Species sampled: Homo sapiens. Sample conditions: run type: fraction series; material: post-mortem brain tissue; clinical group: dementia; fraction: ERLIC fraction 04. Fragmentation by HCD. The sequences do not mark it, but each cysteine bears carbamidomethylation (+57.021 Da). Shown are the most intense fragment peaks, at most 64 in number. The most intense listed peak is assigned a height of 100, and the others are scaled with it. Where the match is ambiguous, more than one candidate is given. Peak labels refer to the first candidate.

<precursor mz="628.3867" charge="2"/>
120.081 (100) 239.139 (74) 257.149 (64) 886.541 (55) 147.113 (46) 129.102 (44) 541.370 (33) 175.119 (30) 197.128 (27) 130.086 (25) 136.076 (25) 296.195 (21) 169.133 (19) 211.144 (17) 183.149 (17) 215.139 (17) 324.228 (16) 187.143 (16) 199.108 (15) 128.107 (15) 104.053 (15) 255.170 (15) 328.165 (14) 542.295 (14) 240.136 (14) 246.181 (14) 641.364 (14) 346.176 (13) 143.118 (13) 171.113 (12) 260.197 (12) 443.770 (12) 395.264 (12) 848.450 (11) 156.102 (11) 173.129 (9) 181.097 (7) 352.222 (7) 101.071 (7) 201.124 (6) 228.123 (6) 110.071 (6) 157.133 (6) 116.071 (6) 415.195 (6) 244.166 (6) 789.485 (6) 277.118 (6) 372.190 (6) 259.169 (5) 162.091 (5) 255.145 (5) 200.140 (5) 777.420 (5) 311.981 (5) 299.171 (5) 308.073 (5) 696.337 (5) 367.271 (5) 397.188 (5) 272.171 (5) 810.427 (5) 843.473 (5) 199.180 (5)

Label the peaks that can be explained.
147.113 y1 | 246.181 y2 | 541.370 y5 | 789.485 y7 | 886.541 y8 | 443.770 y8++ | 156.102 b1 | 257.149 b2 | 129.102 y1-H2O | 130.086 y1-NH3 | 239.139 b2-H2O | 352.222 b3-H2O | 128.107 a1 | 169.133 int. PV-CO | 171.113 int. PT-CO | 181.097 int. PT-H2O | 183.149 int. LP-CO | 187.143 int. TL-CO | 197.128 int. PV | 199.108 int. PT | 211.144 int. LP | 215.139 int. TL | 296.195 int. PVV | 328.165 int. PTF-H2O | 346.176 int. PTF | 395.264 int. PVVV | 542.295 int. PTFPV | 641.364 int. PTFPVV | 120.081 imm F

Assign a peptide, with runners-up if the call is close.
1) [+42.0106]-LTLPTFPVVVK (confidence 0.99)